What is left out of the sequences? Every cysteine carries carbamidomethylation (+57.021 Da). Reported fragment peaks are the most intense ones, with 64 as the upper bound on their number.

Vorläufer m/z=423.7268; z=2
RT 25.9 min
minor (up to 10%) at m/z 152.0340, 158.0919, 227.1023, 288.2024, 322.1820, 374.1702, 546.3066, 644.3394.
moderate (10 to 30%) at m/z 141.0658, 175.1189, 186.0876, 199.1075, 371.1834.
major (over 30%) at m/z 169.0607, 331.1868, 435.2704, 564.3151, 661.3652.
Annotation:
- y(1), 175.1189
- y(2), 288.2024
- y(3), 435.2704
- y(4), 564.3151
- y(5), 661.3652
- y(5)^2, 331.1868
- b(2), 186.0876
- y(4)-H2O, 546.3066
- y(5)-NH3, 644.3394
- y(5)-H2O^2, 322.1820
- b(2)-NH3, 169.0607
- a(2), 158.0919
- int. PE-CO, 199.1075
- int. PE, 227.1023
- int. PEF, 374.1702
Candidates:
- ANPEFIR: very strong
PTMs: none | Precursor error: -0.6 ppm | Intensity explained: 88% | Cleavages seen: 5 of 6 | Order not shown by the fragments: A1-N2

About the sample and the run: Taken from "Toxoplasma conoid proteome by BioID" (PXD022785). The analysed material came from Toxoplasma gondii RH. Sample conditions: strain: RH Δku80 TATi; material: tachyzoites; treatment: biotin; dose: 150 µM; time: 24 h; medium: ED1 medium in human foreskin fibroblasts; extract: streptavidin pulldown. The peptides come from proteins digested with trypsin. For these measurements the instrument was Q Exactive.